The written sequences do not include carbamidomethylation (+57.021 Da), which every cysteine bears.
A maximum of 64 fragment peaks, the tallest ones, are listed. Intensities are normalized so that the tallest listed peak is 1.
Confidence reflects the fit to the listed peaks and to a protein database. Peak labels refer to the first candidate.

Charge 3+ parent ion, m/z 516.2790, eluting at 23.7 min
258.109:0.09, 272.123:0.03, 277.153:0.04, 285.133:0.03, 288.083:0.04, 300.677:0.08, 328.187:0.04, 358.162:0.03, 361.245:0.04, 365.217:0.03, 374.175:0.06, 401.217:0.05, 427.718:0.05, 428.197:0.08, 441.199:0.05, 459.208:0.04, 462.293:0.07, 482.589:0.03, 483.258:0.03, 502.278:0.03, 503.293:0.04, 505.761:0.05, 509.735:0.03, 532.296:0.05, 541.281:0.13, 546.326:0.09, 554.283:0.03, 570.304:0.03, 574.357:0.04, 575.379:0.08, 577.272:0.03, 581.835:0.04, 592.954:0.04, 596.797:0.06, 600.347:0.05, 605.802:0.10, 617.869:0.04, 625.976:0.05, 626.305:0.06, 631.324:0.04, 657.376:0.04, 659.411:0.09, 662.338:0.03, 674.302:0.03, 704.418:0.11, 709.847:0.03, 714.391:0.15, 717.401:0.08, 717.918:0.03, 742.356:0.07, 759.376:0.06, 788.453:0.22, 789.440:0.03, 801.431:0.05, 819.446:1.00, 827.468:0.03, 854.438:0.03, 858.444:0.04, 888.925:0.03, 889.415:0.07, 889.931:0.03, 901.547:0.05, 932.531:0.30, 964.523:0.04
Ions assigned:
- y4+, 503.293
- y5+, 600.347
- y5++, 300.677
- y6+, 657.376
- y7+, 714.391
- y8+, 827.468
- b2+, 277.153
Top candidate: LYVSEQLGGPSQLR, probability 90%
Molecular formula: C68H111N19O22
Precursor error: +0.0 ppm
Organism: Myxococcus xanthus
Neutral mass: 1545.815 Da
Probable co-eluting peptide: VLDELTLTK, charge 2, m/z 516.31; its peaks: b3+ 328.187, y3+ 361.245, y4+ 462.293, y5+ 575.379, y6+ 704.418, y7+ 819.446, y8+ 932.531

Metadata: The biological source of the sample is Myxococcus xanthus DK 1622. Sample conditions: strain: DK1622 background; material: cells. Peptides were generated by digestion with trypsin. The instrument in this experiment was Orbitrap Exploris 480; ions were fragmented by HCD.